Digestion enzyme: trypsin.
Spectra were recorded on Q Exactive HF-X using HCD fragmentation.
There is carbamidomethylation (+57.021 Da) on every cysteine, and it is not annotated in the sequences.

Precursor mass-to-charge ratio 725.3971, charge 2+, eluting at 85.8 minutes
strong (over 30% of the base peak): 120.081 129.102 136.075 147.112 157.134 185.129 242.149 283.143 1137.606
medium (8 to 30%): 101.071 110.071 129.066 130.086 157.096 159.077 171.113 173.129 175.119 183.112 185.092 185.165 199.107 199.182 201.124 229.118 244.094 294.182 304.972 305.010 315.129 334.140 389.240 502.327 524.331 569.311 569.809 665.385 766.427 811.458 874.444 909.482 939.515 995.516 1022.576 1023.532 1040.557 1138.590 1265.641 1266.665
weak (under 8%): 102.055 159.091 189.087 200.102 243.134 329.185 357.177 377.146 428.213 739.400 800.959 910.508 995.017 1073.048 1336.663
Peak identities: 147.112 y1 +K, 389.240 y3 +LE, 502.327 y4 +L, 665.385 y5 +Y, 766.427 y6 +T, 909.482 y7 +E(+14.02), 1022.576 y8 +I, 1137.606 y9 +D, 569.311 y9++, 185.129 b2 +LA, 242.149 b3 +G, 428.213 b5 +AD, 129.102 y1-H2O, 130.086 y1-NH3, 157.134 a2, 200.102 internal AGA, 244.094 internal GAD, 315.129 internal AGAD, 357.177 internal GADI, 102.055 E immonium, 136.075 Y immonium, 569.809 y9++ 13C
Best match: LAGADIE(+14.02)TYLLEK
Reliability: 0.90
Molecular formula: C66H108N14O22; Monoisotopic mass: 1448.7763 Da; Share of listed intensity explained: 44%; Precursor neutral mass: 1448.780 Da